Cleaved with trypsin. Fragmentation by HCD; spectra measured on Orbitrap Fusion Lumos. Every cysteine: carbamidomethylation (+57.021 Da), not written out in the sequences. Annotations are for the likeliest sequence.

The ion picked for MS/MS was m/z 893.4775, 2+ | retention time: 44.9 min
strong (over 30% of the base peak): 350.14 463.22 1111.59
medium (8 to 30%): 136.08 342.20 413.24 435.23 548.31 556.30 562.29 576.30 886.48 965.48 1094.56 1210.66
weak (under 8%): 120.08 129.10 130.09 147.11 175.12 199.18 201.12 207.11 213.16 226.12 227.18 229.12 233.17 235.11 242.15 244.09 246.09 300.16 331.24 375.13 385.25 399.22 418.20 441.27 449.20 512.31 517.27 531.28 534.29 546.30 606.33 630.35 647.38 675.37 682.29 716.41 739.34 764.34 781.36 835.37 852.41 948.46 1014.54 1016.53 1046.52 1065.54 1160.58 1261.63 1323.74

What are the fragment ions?
  147.11 y1 +K
  331.24 y3 +AI
  886.48 y9
  1111.59 y11 +PQ
  556.30 y11(2+)
  1210.66 y12 +V
  1323.74 y13 +I
  235.11 b2 +YA
  350.14 b3 +D
  463.22 b4 +L
  576.30 b5 +I
  675.37 b6 +V
  1014.54 b10
  129.10 y1-H2O
  130.09 y1-NH3
  435.23 y9-NH3(2+)
  1094.56 y11-NH3
  207.11 a2
  548.31 a5
  647.38 a6
  199.18 LI-CO internal
  201.12 DL-CO internal
  213.16 IV internal
  226.12 PQ internal
  227.18 LI internal
  229.12 DL internal
  300.16 ADL internal
  342.20 DLI internal
  413.24 ADLI internal
  441.27 DLIV internal
  136.08 imm Y

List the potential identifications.
YADLIVPQGGNNNVAIK (confident, 99%)

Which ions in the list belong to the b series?
b2, b3, b4, b5, b6 and b10.